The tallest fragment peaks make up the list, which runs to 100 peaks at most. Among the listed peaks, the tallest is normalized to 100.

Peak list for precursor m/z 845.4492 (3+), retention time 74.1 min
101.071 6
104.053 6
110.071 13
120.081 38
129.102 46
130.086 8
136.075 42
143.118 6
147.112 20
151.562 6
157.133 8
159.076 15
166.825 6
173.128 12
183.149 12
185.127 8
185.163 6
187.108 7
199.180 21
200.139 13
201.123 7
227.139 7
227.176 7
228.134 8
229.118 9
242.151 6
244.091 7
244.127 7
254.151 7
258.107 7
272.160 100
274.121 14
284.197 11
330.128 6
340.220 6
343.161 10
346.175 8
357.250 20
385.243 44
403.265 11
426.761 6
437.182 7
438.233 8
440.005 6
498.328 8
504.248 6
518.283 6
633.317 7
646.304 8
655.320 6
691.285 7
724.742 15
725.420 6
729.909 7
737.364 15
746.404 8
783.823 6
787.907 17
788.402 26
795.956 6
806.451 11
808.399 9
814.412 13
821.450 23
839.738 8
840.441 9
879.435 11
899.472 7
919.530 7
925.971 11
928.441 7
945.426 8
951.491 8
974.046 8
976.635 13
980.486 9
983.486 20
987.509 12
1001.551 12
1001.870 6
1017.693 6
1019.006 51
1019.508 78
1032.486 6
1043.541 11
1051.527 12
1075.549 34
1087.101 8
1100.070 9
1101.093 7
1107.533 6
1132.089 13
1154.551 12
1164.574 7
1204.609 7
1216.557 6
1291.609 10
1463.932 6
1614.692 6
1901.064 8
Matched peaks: {"147.112": "y1", "403.265": "y3", "821.450": "y7", "1154.551": "y10", "1291.609": "y11", "646.304": "y11++", "787.907": "y14++", "925.971": "y16++", "983.486": "y17++", "1019.006": "y18++", "1075.549": "y19++", "1132.089": "y20++", "159.076": "b2", "272.160": "b3", "385.243": "b4", "498.328": "b5", "129.102": "y1-H2O", "130.086": "y1-NH3", "1019.508": "y9-CH4SO", "951.491": "y17-CH4SO++", "254.151": "b3-H2O", "357.250": "a4", "284.197": "internal GLL", "343.161": "internal VDQ", "101.071": "imm Q", "104.053": "imm M", "110.071": "imm H", "120.081": "imm F", "136.075": "imm Y", "788.402": "y14++ isotope"}
Best hit: TGLLIADYLGILHAM[Oxidation]DGFVDQKK [99%]
Modifications: oxidation on M15
Elemental formula: C115H184N28O34S
Monoisotopic mass: 2533.3250 Da
Precursor mass error: +0.3 ppm
Share of listed intensity explained: 55%
Cleavages seen: 12 of 22
Neutral mass: 2533.326 Da

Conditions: Species sampled: Homo sapiens. The sample: clinical group: histologically normal; time: adult; material: esophagus; extract: SDS-PAGE gel protein fractionation; method: gel fractionation, LTQ Orbitrap Velos; fraction: 11. Proteolytic enzyme: trypsin. Fragmentation | HCD.